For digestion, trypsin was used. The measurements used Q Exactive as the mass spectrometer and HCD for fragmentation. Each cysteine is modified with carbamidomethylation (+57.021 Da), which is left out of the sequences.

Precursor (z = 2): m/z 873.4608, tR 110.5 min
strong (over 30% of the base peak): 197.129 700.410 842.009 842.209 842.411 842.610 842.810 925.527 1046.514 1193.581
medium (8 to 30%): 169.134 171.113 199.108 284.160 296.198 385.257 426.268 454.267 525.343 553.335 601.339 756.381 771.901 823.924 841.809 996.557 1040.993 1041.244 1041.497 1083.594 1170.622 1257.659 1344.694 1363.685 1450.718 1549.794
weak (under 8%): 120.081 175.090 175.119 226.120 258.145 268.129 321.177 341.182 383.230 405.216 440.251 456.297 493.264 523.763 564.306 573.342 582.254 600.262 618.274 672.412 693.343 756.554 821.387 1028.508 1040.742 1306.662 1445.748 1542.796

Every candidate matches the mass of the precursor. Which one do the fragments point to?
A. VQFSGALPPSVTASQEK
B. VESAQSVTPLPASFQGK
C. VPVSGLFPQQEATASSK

C. How many b and y ions match? 2 for A, 2 for B and 19 for C.

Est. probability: 99%
Fragment matches:
321.177: y3
493.264: y5
564.306: y6
693.343: y7
1046.514: y10
523.763: y10^2
1193.581: y11
1306.662: y12
1363.685: y13
1450.718: y14
1549.794: y15
823.924: y16^2
197.129: b2
296.198: b3
383.230: b4
440.251: b5
553.335: b6
700.410: b7
925.527: b9
1028.508: y10-H2O
169.134: a2
525.343: a6
672.412: a7
171.113: GL internal
226.120: PQ internal
258.145: SGL internal
284.160: PVS internal
341.182: PVSG internal
405.216: SGLF internal
454.267: PVSGL internal
601.339: PVSGLF internal
120.081: immonium F